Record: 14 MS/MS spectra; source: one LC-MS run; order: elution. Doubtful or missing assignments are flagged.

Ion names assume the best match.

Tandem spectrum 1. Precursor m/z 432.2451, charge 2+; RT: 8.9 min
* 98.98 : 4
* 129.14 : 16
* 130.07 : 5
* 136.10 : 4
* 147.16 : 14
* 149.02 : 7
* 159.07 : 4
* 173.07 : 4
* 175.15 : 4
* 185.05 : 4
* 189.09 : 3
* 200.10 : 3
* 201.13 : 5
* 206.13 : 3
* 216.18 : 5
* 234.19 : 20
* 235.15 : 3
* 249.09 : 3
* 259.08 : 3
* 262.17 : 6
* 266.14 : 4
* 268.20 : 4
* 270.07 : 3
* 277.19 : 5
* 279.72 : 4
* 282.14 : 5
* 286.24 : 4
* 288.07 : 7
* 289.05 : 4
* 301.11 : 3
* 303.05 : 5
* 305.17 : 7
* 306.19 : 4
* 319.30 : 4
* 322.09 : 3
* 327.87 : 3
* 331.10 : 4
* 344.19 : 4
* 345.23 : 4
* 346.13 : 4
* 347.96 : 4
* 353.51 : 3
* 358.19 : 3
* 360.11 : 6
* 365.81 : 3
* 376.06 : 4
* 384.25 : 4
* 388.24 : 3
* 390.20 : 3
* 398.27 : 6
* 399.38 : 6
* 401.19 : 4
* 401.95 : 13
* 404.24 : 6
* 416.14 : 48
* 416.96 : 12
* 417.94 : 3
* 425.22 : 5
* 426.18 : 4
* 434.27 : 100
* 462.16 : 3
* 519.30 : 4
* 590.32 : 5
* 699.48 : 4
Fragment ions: none made
Match: unknown

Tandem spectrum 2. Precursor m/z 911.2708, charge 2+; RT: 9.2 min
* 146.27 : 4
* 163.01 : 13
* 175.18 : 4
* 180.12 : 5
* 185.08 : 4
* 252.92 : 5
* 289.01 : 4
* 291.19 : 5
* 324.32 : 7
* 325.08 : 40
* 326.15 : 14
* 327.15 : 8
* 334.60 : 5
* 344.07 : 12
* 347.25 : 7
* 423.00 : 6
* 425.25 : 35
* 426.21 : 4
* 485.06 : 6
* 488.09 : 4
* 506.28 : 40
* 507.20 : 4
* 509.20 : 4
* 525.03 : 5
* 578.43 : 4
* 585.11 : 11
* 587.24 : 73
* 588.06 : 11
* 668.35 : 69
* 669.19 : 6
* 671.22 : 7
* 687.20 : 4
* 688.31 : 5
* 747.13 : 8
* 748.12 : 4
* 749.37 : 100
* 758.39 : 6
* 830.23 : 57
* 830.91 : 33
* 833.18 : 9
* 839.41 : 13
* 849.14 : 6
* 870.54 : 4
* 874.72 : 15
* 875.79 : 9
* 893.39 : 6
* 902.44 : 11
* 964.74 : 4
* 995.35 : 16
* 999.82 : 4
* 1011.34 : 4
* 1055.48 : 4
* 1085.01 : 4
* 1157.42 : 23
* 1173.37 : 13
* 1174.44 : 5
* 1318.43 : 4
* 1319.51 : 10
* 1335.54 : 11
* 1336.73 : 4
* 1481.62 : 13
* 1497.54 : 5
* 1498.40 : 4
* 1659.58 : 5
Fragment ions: none made
Match: none found

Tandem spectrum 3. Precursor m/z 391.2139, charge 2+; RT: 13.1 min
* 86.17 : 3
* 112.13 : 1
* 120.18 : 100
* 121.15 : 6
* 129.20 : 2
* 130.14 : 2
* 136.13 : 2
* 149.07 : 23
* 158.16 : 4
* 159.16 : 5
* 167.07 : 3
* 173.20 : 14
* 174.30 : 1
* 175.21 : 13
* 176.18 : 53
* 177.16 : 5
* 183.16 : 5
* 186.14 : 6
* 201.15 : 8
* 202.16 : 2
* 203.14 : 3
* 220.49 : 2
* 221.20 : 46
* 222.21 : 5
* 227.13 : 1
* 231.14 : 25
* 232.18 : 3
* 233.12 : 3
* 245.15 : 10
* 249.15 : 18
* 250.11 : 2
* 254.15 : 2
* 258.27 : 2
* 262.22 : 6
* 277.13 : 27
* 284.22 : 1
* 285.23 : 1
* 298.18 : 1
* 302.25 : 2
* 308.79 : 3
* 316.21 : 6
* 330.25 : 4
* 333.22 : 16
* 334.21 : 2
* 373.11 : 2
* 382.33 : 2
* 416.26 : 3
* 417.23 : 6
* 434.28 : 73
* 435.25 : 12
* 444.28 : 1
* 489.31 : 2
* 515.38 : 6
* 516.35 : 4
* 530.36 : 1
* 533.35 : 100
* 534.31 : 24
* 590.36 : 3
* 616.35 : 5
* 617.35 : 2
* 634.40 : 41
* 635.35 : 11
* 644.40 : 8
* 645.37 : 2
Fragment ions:
158.16 → y1-NH3
175.21 → y1
221.20 → a2
231.14 → b2-H2O
245.15 → y2-NH3
249.15 → b2
262.22 → y2
316.21 → y3-NH3
330.25 → b3-H2O
333.22 → y3
416.26 → y4-H2O
417.23 → y4-NH3
434.28 → y4
435.25 → y4 isotope
515.38 → y5-H2O
533.35 → y5
534.31 → y5 isotope
616.35 → y6-H2O
634.40 → y6
635.35 → y6 isotope
Match: FTVTASR
Confidence: 99%

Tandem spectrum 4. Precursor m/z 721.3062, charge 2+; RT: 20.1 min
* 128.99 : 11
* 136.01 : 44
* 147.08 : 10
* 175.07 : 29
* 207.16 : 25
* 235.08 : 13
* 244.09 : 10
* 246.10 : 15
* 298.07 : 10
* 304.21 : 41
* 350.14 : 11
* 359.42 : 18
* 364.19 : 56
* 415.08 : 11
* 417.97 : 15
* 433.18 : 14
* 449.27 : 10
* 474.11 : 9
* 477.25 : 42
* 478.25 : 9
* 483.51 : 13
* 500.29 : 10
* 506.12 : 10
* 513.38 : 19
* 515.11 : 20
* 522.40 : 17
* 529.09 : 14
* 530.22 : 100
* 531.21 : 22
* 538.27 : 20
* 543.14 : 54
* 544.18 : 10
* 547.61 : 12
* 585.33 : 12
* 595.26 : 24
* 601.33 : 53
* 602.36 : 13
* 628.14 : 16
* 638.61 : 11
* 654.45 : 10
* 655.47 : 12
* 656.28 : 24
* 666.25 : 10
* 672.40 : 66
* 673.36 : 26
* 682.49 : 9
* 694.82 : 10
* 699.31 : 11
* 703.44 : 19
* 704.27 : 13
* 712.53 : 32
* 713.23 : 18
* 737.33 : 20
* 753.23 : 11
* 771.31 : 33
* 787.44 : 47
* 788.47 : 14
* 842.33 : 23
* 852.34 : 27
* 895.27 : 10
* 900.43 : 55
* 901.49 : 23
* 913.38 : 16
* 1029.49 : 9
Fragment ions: none made
Match: not identified

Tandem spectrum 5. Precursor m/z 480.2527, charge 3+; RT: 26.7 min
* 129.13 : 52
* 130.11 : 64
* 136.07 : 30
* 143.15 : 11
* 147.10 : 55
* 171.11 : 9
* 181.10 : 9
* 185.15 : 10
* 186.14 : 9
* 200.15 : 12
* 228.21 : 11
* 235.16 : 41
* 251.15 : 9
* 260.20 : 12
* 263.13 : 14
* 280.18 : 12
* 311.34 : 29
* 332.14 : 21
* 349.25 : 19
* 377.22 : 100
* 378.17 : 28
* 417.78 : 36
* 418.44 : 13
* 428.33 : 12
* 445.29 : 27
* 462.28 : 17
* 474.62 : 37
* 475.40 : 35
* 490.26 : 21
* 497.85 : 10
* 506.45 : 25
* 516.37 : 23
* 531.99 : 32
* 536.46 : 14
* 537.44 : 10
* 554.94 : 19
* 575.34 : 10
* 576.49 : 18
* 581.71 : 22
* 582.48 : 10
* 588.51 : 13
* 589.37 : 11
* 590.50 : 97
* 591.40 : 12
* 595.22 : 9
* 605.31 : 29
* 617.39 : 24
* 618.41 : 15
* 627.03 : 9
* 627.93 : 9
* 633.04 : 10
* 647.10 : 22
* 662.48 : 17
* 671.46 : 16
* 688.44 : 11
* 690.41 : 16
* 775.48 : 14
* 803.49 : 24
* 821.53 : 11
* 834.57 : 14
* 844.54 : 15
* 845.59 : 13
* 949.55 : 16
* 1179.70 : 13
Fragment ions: none made
Match: none found

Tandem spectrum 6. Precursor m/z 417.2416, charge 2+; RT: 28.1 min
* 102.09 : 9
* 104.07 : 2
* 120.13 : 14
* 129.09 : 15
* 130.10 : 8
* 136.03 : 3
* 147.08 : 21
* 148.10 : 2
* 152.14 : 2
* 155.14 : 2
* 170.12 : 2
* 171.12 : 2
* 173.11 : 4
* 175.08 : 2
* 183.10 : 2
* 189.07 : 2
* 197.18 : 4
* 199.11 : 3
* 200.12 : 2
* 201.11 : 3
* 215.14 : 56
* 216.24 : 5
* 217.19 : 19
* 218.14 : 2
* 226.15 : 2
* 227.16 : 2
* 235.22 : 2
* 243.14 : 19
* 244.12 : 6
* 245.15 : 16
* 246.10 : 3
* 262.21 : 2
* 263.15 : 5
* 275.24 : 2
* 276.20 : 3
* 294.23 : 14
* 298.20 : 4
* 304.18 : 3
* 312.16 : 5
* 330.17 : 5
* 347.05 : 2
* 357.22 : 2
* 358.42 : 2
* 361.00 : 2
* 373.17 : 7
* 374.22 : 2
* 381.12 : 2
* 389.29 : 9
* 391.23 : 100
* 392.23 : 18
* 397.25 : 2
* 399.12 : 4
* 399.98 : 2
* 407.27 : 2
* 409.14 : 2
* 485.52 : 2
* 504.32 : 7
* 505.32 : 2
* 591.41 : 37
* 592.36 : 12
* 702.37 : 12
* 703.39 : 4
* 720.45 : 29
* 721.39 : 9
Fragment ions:
120.13 → imm(F)
129.09 → y1-H2O
147.08 → y1
215.14 → a2
243.14 → b2
276.20 → y2-H2O
294.23 → y2
312.16 → b3-H2O
330.17 → b3
373.17 → y3-H2O
391.23 → y3
392.23 → y3 isotope
504.32 → y4
505.32 → y4 isotope
591.41 → y5
592.36 → y5 isotope
702.37 → y6-H2O
720.45 → y6
721.39 → y6 isotope
Match: LESLPFK
Confidence: 95%

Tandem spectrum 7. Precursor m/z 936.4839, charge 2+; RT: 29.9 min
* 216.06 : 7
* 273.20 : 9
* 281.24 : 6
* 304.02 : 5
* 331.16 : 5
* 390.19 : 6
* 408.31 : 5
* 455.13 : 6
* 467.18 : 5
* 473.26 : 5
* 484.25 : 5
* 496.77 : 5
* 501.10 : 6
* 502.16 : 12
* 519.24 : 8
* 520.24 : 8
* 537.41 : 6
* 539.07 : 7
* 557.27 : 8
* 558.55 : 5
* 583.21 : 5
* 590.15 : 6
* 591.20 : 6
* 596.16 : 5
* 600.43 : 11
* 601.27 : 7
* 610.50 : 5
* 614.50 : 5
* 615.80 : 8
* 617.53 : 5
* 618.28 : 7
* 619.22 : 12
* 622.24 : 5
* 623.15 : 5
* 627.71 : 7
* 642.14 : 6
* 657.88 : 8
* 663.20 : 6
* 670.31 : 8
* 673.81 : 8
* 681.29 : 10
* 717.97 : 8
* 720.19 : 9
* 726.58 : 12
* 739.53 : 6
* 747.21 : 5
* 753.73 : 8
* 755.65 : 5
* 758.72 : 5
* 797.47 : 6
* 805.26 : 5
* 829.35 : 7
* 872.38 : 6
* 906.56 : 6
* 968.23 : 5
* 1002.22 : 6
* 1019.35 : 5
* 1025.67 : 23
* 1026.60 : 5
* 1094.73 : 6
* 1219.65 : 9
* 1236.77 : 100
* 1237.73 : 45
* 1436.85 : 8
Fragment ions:
216.06 → b2
273.20 → b3
331.16 → y3
408.31 → a4
519.24 → b5-H2O
520.24 → b5-NH3
537.41 → b5
558.55 → y5
618.28 → b6-H2O
619.22 → b6-NH3 or y12++
726.58 → y7-NH3
797.47 → y8-NH3
1025.67 → y10
1026.60 → y10 isotope
1219.65 → y12-NH3
1236.77 → y12
1237.73 → y12 isotope
1436.85 → y14
Match: TNGYTVPNPNAQGNLIAK
Confidence: 99%

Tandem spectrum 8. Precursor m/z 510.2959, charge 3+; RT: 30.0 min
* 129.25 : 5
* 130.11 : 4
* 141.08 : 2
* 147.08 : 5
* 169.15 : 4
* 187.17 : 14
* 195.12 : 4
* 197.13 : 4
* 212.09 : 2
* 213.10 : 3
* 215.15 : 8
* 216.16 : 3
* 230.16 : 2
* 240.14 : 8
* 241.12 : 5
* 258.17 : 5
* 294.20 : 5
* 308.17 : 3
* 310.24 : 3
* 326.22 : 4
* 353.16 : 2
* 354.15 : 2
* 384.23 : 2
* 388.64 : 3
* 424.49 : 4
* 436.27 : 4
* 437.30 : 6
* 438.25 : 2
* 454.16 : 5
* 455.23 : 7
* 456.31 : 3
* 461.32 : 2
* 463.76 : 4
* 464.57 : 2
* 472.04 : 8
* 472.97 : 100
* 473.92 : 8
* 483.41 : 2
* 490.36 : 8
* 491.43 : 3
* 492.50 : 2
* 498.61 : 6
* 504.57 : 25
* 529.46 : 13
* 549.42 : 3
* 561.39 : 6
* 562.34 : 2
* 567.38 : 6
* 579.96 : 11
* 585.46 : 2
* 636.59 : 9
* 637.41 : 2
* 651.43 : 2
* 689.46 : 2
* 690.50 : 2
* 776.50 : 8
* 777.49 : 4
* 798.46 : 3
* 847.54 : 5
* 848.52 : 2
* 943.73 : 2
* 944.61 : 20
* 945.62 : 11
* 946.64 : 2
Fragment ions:
147.08 → y1
187.17 → b3++ or y3++
240.14 → b2-H2O
258.17 → b2
529.46 → y9++
636.59 → y11++
943.73 → y8
Match: EKDVNLNIVMLLK
Confidence: 30%

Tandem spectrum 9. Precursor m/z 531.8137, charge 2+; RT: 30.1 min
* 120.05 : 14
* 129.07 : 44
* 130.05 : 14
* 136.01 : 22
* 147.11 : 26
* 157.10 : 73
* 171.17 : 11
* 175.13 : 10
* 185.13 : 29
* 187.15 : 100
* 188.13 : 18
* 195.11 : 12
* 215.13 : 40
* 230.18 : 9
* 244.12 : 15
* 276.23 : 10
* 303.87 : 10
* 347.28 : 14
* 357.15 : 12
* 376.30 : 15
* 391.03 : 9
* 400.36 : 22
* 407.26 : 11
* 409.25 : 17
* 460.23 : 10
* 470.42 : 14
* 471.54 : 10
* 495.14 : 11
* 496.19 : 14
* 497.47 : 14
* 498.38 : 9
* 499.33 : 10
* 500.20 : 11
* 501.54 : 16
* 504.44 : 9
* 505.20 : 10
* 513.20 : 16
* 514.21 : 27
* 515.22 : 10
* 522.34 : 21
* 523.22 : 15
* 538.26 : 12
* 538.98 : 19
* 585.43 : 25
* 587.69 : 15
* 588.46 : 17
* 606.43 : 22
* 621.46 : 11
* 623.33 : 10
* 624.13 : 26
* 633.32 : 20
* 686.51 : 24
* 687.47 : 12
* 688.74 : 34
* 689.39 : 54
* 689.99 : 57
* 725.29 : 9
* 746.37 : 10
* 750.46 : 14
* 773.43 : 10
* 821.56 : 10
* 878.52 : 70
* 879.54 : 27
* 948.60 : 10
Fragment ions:
129.07 → y1-H2O
136.01 → imm(Y)
147.11 → y1
157.10 → a2
185.13 → b2
409.25 → y3
522.34 → y4
621.46 → y5
750.46 → y6
821.56 → y7
878.52 → y8
879.54 → y8 isotope
Match: ALGAEVIYVK
Confidence: 99%

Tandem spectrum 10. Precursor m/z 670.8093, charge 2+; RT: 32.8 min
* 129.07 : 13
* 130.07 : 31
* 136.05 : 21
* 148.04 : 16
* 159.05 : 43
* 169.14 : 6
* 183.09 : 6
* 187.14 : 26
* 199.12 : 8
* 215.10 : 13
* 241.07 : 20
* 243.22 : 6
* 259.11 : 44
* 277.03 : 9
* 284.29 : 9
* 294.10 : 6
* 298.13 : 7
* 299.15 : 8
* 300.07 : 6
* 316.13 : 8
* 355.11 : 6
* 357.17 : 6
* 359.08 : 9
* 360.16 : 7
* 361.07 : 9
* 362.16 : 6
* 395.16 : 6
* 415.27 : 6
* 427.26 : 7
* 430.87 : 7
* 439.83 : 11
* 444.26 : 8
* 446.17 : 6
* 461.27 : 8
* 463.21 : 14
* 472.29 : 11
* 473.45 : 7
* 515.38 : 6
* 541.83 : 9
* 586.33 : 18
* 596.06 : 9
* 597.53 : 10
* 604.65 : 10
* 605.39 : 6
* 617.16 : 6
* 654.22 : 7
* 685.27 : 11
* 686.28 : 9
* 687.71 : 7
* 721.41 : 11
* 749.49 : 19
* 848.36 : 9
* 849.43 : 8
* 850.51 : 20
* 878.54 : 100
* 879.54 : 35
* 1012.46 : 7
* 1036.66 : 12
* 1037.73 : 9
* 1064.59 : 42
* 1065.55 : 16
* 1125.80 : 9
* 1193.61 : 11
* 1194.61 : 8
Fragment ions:
129.07 → a1
136.05 → imm(Y)
148.04 → y1
159.05 → imm(W)
241.07 → b2-NH3
259.11 → y2-H2O
277.03 → y2
439.83 → b8++
444.26 → a4
446.17 → y3-NH3
463.21 → y3
472.29 → b4
586.33 → b6
597.53 → b10++
721.41 → a7
749.49 → b7
850.51 → a8
878.54 → b8
879.54 → b8 isotope
1064.59 → b9
1065.55 → b9 isotope
1193.61 → b10
1194.61 → b10 isotope
Match: RTTIGGYEWEE
Confidence: 95%

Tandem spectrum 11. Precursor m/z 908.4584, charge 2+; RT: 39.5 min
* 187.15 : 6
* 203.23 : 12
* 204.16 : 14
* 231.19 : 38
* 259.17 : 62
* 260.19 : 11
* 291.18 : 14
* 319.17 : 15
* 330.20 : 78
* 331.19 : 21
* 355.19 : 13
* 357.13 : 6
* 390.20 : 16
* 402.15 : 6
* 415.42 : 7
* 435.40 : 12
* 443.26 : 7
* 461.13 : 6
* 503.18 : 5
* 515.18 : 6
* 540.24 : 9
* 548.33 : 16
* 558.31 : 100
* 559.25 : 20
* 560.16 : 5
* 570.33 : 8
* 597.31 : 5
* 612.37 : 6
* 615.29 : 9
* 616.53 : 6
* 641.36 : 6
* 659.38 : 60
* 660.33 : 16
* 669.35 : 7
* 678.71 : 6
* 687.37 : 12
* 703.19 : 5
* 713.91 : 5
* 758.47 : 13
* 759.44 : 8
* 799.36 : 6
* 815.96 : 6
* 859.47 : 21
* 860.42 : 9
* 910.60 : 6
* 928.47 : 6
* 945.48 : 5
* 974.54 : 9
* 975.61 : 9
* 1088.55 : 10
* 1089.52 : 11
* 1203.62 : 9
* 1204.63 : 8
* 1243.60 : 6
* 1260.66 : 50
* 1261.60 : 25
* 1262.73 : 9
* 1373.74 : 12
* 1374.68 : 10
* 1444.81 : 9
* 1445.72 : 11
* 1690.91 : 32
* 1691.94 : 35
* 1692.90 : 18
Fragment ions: none made
Match: unassigned

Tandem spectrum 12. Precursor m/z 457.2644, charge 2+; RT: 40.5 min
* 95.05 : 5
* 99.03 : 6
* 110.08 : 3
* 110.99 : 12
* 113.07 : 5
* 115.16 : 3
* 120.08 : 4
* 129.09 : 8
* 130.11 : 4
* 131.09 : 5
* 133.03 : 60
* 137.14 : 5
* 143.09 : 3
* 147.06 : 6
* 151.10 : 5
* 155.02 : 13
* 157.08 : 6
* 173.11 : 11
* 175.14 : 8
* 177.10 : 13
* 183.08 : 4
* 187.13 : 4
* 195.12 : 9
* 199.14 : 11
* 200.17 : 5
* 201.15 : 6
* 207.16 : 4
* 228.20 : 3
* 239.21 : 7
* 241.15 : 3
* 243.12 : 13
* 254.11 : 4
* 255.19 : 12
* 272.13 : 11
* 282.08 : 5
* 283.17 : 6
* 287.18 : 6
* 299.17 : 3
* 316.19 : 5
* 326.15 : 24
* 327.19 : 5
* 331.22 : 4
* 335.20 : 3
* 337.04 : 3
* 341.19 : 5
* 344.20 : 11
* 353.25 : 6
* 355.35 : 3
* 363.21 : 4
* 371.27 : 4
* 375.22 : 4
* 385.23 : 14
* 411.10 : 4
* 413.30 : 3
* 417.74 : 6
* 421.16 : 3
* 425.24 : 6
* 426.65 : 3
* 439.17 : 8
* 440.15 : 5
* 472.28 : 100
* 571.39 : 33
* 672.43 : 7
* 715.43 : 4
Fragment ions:
110.99 → b2-H2O
129.09 → b2
157.08 → y1-H2O
175.14 → y1
255.19 → y2-NH3
272.13 → y2
571.39 → y5
672.43 → y6
Match: AGITGNKPR
Confidence: 70%

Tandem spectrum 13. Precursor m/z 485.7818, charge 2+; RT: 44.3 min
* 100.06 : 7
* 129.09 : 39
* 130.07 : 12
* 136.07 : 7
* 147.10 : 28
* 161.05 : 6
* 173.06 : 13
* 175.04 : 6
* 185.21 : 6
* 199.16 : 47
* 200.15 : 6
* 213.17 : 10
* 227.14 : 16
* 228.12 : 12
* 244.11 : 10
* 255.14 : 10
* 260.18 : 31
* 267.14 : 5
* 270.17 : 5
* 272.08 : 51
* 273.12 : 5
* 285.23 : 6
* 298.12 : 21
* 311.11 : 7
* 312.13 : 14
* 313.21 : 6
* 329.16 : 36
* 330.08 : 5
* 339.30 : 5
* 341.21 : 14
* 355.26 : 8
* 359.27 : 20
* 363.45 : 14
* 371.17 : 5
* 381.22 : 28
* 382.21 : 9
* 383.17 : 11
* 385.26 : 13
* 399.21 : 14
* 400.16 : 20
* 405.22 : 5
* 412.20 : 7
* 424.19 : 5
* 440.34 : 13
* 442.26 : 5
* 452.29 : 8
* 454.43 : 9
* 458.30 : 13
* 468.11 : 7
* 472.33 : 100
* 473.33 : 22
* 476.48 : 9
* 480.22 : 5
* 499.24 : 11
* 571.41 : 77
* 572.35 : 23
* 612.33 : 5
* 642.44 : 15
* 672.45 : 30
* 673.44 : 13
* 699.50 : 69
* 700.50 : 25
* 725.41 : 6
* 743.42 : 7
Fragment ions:
129.09 → y1-H2O
147.10 → y1
341.21 → y3-H2O
359.27 → y3
400.16 → b5
472.33 → y4
473.33 → y4 isotope
499.24 → b6
571.41 → y5
572.35 → y5 isotope
612.33 → b7
672.45 → y6
673.44 → y6 isotope
Match: GGALTVIPDK
Confidence: 80%
Other contenders: GGLATVIPDK 10%
These differ by one swap of neighbours.

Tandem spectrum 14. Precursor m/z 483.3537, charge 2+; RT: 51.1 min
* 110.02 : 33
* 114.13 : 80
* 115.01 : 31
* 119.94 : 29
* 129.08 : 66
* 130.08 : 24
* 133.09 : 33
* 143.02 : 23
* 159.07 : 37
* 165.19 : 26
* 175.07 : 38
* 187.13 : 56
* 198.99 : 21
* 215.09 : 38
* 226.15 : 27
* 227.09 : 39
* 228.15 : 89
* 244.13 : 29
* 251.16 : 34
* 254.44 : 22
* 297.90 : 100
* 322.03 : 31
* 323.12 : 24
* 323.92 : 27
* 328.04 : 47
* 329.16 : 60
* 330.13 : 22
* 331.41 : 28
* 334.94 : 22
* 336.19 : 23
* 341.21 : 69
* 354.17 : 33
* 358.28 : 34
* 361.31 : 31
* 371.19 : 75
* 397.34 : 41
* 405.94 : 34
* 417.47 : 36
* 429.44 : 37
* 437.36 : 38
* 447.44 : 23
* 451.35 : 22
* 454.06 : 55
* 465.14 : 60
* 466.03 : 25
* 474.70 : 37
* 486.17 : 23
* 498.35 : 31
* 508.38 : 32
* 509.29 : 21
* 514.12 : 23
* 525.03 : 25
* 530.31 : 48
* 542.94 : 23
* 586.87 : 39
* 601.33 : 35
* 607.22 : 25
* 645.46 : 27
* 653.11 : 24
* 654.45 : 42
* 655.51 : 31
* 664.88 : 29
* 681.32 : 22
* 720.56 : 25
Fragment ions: none made
Match: no peptide assigned

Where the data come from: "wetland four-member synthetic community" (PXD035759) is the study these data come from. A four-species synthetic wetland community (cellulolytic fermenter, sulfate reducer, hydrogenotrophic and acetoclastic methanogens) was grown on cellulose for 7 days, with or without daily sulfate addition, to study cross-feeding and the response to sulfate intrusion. Sample conditions: organism: Ruminiclostridium cellulolyticum + Desulfovibrio vulgaris + Methanospirillum hungatei + Methanosaeta concilii; strain: H10 + Hildenborough + JF-1 + GP6; material: cells (quad-culture cell pellet); medium: modified VM medium with 10 g/L cellulose. Peptides were produced with trypsin as the protease. Acquisition details: instrument LTQ Orbitrap Elite, fragmentation HCD. MS2 resolution: low (0.5 m/z tolerance).